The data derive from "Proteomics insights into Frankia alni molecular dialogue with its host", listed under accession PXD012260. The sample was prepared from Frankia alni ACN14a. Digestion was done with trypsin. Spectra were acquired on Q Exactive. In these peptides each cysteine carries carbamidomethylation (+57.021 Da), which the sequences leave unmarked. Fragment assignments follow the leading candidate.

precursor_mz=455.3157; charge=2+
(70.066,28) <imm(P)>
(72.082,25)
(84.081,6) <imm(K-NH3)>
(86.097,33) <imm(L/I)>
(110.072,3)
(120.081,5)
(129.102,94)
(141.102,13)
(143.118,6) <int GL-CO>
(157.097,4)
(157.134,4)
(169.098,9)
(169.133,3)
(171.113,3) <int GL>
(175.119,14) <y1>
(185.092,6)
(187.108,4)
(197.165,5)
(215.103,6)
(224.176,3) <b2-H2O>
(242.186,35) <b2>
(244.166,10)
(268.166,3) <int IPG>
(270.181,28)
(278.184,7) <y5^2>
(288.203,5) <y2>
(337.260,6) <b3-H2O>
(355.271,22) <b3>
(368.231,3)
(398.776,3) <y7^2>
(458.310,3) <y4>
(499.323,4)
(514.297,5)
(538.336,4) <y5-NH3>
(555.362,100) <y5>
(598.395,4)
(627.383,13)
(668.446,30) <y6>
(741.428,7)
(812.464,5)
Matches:
  IKIPGLLR - 0.99
Modified residues: none; Mass error: -0.3 ppm; Intensity explained: 54%; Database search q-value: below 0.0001; Taxon: Frankia alni; Precursor neutral mass: 908.617 Da